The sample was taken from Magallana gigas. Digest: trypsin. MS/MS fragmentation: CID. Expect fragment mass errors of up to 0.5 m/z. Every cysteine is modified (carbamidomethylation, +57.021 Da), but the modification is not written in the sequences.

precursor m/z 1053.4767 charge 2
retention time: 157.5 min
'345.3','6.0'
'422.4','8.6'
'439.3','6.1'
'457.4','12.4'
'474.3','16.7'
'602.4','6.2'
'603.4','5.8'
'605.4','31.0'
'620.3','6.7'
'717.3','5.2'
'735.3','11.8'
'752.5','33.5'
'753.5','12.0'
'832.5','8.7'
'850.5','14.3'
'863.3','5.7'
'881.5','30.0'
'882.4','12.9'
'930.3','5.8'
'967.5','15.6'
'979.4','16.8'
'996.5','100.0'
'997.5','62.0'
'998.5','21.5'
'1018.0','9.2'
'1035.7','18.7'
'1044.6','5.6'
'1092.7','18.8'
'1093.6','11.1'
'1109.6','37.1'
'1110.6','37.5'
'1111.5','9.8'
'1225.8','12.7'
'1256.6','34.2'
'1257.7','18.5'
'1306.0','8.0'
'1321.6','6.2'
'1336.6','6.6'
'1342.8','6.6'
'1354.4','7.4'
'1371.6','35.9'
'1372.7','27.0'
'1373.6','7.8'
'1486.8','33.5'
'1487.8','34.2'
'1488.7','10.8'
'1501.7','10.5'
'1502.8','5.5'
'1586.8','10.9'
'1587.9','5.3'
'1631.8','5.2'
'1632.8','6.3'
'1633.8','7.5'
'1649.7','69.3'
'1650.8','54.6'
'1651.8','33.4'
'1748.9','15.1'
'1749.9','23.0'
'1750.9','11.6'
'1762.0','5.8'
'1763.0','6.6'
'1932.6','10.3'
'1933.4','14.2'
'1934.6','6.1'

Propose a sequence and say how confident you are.
ATGQVYDDFIDEFMEAVR (99%)

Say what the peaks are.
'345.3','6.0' y3
'422.4','8.6' unassigned
'439.3','6.1' b5-H2O
'457.4','12.4' b5
'474.3','16.7' y4
'602.4','6.2' b6-H2O
'603.4','5.8' unassigned
'605.4','31.0' y5
'620.3','6.7' b6
'717.3','5.2' b7-H2O
'735.3','11.8' b7
'752.5','33.5' y6
'753.5','12.0' y6 isotope
'832.5','8.7' b8-H2O
'850.5','14.3' b8
'863.3','5.7' unassigned
'881.5','30.0' y7
'882.4','12.9' y7 isotope
'930.3','5.8' unassigned
'967.5','15.6' y16++
'979.4','16.8' b9-H2O or y8-NH3
'996.5','100.0' y8
'997.5','62.0' unassigned
'998.5','21.5' unassigned
'1018.0','9.2' y17++
'1035.7','18.7' unassigned
'1044.6','5.6' precursor-H2O++
'1092.7','18.8' unassigned
'1093.6','11.1' unassigned
'1109.6','37.1' y9
'1110.6','37.5' b10
'1111.5','9.8' b10 isotope
'1225.8','12.7' b11
'1256.6','34.2' y10
'1257.7','18.5' y10 isotope
'1306.0','8.0' unassigned
'1321.6','6.2' unassigned
'1336.6','6.6' b12-H2O
'1342.8','6.6' unassigned
'1354.4','7.4' unassigned
'1371.6','35.9' y11
'1372.7','27.0' y11 isotope
'1373.6','7.8' unassigned
'1486.8','33.5' y12
'1487.8','34.2' y12 isotope
'1488.7','10.8' unassigned
'1501.7','10.5' b13
'1502.8','5.5' b13 isotope
'1586.8','10.9' unassigned
'1587.9','5.3' unassigned
'1631.8','5.2' y13-H2O
'1632.8','6.3' unassigned
'1633.8','7.5' unassigned
'1649.7','69.3' y13
'1650.8','54.6' y13 isotope
'1651.8','33.4' unassigned
'1748.9','15.1' y14
'1749.9','23.0' unassigned
'1750.9','11.6' unassigned
'1762.0','5.8' b15
'1763.0','6.6' b15 isotope
'1932.6','10.3' unassigned
'1933.4','14.2' unassigned
'1934.6','6.1' unassigned

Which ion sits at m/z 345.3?
The signal at m/z 345.3 is annotated y3: the last 3 residues (AVR), charge 1+.

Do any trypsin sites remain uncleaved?
Missed cleavages: none.

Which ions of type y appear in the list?
y3, y4, y5, y6, y7, y8, y9, y10, y11, y12, y13, y14, y16 and y17.